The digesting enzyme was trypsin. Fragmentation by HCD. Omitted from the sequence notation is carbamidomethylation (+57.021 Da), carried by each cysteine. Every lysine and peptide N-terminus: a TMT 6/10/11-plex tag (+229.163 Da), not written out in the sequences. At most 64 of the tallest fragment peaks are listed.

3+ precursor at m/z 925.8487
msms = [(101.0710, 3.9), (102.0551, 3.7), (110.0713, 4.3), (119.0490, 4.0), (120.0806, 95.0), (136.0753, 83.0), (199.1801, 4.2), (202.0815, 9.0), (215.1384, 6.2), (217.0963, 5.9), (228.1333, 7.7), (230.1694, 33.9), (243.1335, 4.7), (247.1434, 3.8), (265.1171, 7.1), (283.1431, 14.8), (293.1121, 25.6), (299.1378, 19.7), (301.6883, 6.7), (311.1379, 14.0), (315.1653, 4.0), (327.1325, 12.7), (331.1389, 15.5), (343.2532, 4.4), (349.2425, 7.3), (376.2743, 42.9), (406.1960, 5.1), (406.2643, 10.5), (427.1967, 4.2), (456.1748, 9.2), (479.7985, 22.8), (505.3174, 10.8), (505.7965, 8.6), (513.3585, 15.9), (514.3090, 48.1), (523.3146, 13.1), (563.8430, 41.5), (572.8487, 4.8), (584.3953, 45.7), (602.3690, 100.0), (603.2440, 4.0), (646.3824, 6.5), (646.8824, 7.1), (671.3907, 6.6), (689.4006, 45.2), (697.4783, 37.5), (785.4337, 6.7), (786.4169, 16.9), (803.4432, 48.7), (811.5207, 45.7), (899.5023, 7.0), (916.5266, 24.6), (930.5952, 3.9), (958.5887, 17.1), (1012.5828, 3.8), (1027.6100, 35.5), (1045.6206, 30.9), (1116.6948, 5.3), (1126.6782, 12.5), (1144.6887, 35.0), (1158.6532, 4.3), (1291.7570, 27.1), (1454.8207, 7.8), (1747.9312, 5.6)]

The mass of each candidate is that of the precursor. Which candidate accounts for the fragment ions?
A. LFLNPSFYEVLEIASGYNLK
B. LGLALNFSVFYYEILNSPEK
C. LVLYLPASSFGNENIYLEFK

B; LGLALNFSVFYYEILNSPEK.

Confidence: 0.99
Peak identities: 376.27 is y1; 505.32 is y2; 602.37 is y3; 301.69 is y3²⁺; 689.40 is y4; 803.44 is y5; 916.53 is y6; 1158.65 is y8; 343.25 is b1; 513.36 is b3; 584.40 is b4; 697.48 is b5; 811.52 is b6; 958.59 is b7; 1045.62 is b8; 1144.69 is b9; 1291.76 is b10; 1454.82 is b11; 671.39 is y4-H2O; 785.43 is y5-H2O; 786.42 is y5-NH3; 899.50 is y6-NH3; 1012.58 is y7-NH3; 1027.61 is b8-H2O; 1126.68 is b9-H2O; 930.60 is a7; 1116.69 is a9; 202.08 is int(NS); 215.14 is int(EI-CO); 228.13 is int(LN); 243.13 is int(EI); 247.14 is int(VF); 265.12 is int(YE-CO); 283.14 is int(FY-CO); 293.11 is int(YE); 299.14 is int(YY-CO); 311.14 is int(FY); 315.17 is int(LNS); 327.13 is int(YY); 406.20 is int(YEI); 456.17 is int(YYE); 603.24 is int(FYYE); 102.06 is E immonium; 120.08 is F immonium; 136.08 is Y immonium; 230.17 is tag ion